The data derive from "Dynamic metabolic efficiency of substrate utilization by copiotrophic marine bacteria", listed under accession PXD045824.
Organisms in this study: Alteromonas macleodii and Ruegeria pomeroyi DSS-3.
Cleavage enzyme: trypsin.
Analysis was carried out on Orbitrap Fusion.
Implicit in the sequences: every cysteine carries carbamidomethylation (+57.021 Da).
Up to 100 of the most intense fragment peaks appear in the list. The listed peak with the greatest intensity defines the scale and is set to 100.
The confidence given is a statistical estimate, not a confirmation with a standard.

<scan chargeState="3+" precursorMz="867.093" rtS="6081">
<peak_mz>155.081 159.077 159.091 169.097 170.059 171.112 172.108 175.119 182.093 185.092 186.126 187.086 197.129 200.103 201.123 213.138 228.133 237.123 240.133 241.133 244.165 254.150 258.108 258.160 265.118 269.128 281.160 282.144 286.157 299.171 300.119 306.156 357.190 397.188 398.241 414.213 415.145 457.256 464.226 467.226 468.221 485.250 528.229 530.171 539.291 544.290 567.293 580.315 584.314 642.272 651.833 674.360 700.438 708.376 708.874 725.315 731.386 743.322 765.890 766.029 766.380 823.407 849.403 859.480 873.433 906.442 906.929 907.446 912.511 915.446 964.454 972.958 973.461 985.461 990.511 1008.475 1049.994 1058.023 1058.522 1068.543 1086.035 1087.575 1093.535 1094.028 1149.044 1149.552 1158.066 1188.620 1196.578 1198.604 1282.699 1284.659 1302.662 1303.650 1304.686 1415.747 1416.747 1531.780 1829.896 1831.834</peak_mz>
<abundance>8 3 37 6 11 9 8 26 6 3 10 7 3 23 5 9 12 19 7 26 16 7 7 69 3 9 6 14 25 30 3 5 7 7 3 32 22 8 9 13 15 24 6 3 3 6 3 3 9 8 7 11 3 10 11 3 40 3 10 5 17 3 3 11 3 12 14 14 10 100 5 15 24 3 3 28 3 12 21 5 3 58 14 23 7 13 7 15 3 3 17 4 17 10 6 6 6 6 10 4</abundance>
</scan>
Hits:
  WVQAVADPSDDLNTPMKGPLGTMR (confidence 99%)
PTMs: none | Protein's organism: Ruegeria pomeroyi | Measured neutral mass: 2598.257 Da | Order taken from the database: W1-V2, P8-S9, P19-L20, G21-T22
Annotated peaks: y17²⁺ = 915.446, a2 = 258.160, y10 = 1087.575, y7 = 731.386, imm W = 159.091, b3 = 414.213, internal VQA = 299.171, y19²⁺ = 1008.475, y1 = 175.119, b2 = 286.157, y18²⁺ 13C = 973.461, b4 = 485.250, internal QA = 200.103, y21²⁺ 13C = 1094.028, internal DPSD = 415.145, y20²⁺ 13C = 1058.522, y12 = 1302.662, b4-NH3 = 468.221, y11 = 1188.620, y18²⁺ = 972.958, y17-NH3²⁺ = 906.929, y21²⁺ = 1093.535, y22-NH3²⁺ 13C = 1149.552, y20²⁺ = 1058.023, y17-H2O²⁺ = 906.442, internal VQ = 228.133, y13²⁺ 13C = 708.874, y6 = 674.360, y8 = 859.480, y17 = 1829.896, y14²⁺ = 765.890, y13²⁺ = 708.376, y4 = 464.226, b5 = 584.314, internal AV = 171.112, internal GP = 155.081, a4 = 457.256, internal PSDDLN = 642.272, internal QA-CO = 172.108, y22-NH3²⁺ = 1149.044, y7-H2O²⁺ = 357.190, b3-NH3 = 397.188, y12²⁺ = 651.833, y13 13C = 1416.747, y13 = 1415.747, y10²⁺ = 544.290, internal PSDDL = 528.229, y2 = 306.156, y18-NH3²⁺ = 964.454, y12-H2O = 1284.659, b5-NH3 = 567.293, internal PS = 185.092, internal DPS = 300.119, y15²⁺ = 823.407, internal GT = 159.077, internal VQAV = 398.241, y9 = 990.511